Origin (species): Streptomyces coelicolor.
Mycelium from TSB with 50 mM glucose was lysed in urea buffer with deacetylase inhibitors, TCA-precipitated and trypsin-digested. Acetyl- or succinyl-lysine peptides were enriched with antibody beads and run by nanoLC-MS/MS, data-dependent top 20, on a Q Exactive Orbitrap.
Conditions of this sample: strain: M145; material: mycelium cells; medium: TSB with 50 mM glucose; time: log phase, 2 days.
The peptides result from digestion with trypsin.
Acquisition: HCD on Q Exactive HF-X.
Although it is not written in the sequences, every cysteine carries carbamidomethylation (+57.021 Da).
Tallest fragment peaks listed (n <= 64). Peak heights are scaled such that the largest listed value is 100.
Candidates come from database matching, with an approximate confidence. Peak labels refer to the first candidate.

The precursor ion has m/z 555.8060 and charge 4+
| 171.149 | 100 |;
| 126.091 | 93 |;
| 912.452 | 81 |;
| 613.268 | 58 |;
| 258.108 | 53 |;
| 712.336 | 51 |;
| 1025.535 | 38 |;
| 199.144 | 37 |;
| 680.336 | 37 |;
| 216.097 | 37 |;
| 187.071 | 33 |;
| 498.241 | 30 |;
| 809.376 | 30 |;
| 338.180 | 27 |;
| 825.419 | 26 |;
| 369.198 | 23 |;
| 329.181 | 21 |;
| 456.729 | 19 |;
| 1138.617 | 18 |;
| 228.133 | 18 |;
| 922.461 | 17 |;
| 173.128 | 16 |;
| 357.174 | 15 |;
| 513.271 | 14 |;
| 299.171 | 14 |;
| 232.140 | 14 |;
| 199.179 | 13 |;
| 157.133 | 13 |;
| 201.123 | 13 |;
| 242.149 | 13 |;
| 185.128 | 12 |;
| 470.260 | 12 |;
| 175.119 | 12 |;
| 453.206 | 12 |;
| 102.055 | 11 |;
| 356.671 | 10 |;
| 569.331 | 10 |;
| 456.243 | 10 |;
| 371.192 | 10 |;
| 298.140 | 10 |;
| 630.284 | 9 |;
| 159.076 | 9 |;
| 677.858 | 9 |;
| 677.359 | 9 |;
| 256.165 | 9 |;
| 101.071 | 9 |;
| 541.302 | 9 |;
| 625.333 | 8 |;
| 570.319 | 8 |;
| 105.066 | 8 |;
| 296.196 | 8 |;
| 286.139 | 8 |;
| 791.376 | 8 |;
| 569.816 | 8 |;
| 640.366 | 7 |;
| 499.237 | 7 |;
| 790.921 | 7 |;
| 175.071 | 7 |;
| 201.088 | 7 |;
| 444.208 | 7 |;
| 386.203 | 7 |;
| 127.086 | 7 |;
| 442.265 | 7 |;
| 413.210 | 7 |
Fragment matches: 175.119 [y(1) +R], 232.140 [y(2) +G], 369.198 [y(3) +H], 498.241 [y(4) +E], 613.268 [y(5) +D], 712.336 [y(6) +V], 356.671 [y(6)++], 825.419 [y(7) +L], 413.210 [y(7)++], 912.452 [y(8) +S], 456.729 [y(8)++], 1025.535 [y(9) +L], 513.271 [y(9)++], 1138.617 [y(10) +L], 569.816 [y(10)++], 677.359 [y(12)++ +SQ], 790.921 [y(14)++ +GK(+42.01)], 199.144 [b(2) +VV], 256.165 [b(3) +G], 456.243 [b(5) +EA], 569.331 [b(6) +L], 640.366 [b(7) +A], 625.333 [y(11)-NH3++], 171.149 [a(2)], 157.133 [internal AL-CO], 159.076 [internal GE-CO], 173.128 [internal LS-CO], 185.128 [internal AL], 187.071 [internal GE], 201.088 [internal EA], 201.123 [internal LS], 216.097 [internal SQ], 228.133 [internal GK(+42.01)], 242.149 [internal QL], 258.108 [internal GEA], 286.139 [internal VGE], 299.171 [internal AGK(+42.01)], 329.181 [internal SQL], 357.174 [internal VGEA], 371.192 [internal GEAL], 386.203 [internal K(+42.01)SQ], 442.265 [internal SQLL], 101.071 [Q immonium], 102.055 [E immonium], 126.091 [K(ac)-NH3 immonium], 570.319 [y(10)++ isotope], 677.858 [y(12)++ isotope]
Proposed sequence: VVGEALAGK(+42.01)SQLLSLVDEHGR
Estimated confidence: 99%
Modified residues: acetylation on K9; Monoisotopic mass: 2219.1910 Da; Neutral mass: 2219.195 Da; Order not shown by the fragments: E4-A5, G8-K9, S10-Q11